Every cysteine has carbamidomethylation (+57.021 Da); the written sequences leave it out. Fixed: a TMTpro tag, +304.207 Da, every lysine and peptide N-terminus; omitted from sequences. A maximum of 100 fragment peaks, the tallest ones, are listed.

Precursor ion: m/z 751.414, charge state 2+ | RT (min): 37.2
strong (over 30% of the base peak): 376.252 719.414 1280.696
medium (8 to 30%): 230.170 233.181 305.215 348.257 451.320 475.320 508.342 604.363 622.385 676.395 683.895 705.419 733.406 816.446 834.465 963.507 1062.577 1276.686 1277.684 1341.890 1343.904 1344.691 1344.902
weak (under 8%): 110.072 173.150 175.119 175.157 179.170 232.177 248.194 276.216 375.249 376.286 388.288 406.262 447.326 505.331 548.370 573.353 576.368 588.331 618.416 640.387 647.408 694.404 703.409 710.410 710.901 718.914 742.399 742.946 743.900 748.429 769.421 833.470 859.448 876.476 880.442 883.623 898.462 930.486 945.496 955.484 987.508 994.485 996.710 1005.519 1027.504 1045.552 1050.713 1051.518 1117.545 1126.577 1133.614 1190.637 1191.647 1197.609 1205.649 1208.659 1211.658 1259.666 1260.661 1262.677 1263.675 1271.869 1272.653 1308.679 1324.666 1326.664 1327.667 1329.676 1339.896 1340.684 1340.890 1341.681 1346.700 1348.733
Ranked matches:
- AVEEM(+15.99)NGK, 0.99
Share of listed intensity explained: 50%
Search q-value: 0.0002
Protein match: Polyadenylate-binding protein 4 (PABPC4, Q13310)
Protein's organism: Homo sapiens
Ions assigned:
whole tag	305.22
a1	348.26
b1	376.25
a2	447.33
y1	451.32
b2	475.32
y2	508.34
a3	576.37
b3	604.36
y3	622.39
y4-CH4SO	705.42
parent-CH4SO 2+	719.41
b4	733.41
y4	769.42
b5-CH4SO	816.45
y5-CH4SO	834.47
b5	880.44
y5	898.46
b6-CH4SO	930.49
y6-CH4SO	963.51
b7-CH4SO	987.51
b6	994.49
y6	1027.50
y7-CH4SO	1062.58
y7	1126.58

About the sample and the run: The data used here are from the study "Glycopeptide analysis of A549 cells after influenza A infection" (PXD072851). Host proteins cross-linked to influenza A haemagglutinin were knocked down by siRNA in A549 cells, and the effect on the host proteome and on haemagglutinin glycosylation after infection was measured. Full proteome and glycopeptide-enriched samples were TMT-labelled, pooled and pre-fractionated before LC-MS/MS; these runs are full-proteome fractions of one TMT set. The sample: organism: Homo sapiens; influenza A virus; strain: A549; material: cells; fraction: F13. The proteins had been digested by trypsin. Fragmented using HCD.